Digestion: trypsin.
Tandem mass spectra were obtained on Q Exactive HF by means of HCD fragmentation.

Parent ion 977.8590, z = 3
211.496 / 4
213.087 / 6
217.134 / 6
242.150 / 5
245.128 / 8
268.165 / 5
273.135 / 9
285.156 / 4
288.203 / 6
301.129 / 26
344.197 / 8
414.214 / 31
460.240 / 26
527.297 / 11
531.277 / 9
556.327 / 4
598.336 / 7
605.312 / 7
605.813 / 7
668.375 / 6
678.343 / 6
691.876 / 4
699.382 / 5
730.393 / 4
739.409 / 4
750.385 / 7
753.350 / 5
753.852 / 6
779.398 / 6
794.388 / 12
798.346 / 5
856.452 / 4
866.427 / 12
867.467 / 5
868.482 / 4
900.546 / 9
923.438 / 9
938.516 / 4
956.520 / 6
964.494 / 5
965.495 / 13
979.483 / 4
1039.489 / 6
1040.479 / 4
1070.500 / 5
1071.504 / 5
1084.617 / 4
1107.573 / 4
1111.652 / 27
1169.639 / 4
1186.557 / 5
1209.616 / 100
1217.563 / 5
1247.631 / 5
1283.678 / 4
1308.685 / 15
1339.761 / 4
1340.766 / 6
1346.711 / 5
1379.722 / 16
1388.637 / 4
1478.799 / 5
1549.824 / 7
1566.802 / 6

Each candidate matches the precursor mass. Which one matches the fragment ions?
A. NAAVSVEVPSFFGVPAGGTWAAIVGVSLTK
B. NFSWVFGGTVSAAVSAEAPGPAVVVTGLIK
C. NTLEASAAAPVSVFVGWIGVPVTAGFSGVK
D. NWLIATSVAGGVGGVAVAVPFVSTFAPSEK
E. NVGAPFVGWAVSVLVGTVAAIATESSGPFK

Best fit: D
Matched b and y ions per candidate: 1 for A, 0 for B, 0 for C, 20 for D and 2 for E.

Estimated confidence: near certain, 99%
Peak assignments: 217.13 = internal-PF-CO, 242.15 = internal-AVA, 245.13 = internal-PF, 268.17 = internal-AVP, 273.14 = a(2), 285.16 = internal-VAGG, 301.13 = b(2), 344.20 = internal-VPF, 414.21 = b(3), 460.24 = y(4), 527.30 = b(4), 531.28 = y(5), 598.34 = b(5), 605.31 = y(11)²⁺, 605.81 = y(11)²⁺+i, 678.34 = y(6), 699.38 = b(6), 779.40 = y(7), 866.43 = y(8), 867.47 = b(8)-H2O, 938.52 = b(9)-H2O, 956.52 = b(9), 965.50 = y(9), 1169.64 = b(12), 1209.62 = y(11), 1283.68 = b(14), 1308.69 = y(12), 1379.72 = y(13), 1478.80 = y(14), 1549.82 = y(15)